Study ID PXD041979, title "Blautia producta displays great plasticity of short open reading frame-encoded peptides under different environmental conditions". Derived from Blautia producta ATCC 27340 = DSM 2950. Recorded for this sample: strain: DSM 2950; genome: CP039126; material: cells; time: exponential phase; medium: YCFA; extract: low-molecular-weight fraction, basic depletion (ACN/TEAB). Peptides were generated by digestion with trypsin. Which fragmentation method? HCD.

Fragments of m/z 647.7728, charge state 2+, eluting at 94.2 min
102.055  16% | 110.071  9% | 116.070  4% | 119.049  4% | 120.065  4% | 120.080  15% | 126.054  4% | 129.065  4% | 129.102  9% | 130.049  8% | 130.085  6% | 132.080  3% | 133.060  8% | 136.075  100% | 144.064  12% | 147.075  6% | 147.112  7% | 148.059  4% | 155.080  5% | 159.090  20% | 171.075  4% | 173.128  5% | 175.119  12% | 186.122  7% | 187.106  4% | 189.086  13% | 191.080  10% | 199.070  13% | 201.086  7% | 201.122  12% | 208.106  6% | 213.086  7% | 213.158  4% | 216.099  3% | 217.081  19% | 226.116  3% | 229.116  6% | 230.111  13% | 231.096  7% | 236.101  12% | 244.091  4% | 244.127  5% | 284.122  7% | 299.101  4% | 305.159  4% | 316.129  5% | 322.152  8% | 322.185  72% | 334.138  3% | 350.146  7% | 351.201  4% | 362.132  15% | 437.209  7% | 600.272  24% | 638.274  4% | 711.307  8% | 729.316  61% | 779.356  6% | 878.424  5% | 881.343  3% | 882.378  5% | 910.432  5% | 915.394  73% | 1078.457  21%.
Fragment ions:
* 175.119 = y1 +R
* 322.185 = y2 +F
* 437.209 = y3 +D
* 600.272 = y4 +Y
* 729.316 = y5 +E
* 915.394 = y6 +W
* 1078.457 = y7 +Y
* 217.081 = b2 +DT
* 305.159 = y2-NH3
* 711.307 = y5-H2O
* 199.070 = b2-H2O
* 362.132 = b3-H2O
* 189.086 = a2
* 316.129 = internal WE
* 322.152 = internal YW-CO
* 350.146 = internal YW
* 102.055 = E immonium
* 120.080 = F immonium
* 136.075 = Y immonium
* 159.090 = W immonium
Suggested sequence: DTYWEYDFR - 99%
PTMs: none
Elemental formula: C61H75N13O19
Calculated mass: 1293.5302 Da
Precursor mass error: +0.6 ppm
Bond coverage: 7 of 8
Protein: TnpV protein (GXM18_07905, A0ABX6JEX8)
Species: Blautia producta
Precursor neutral mass: 1293.531 Da
Order taken from the database: D1-T2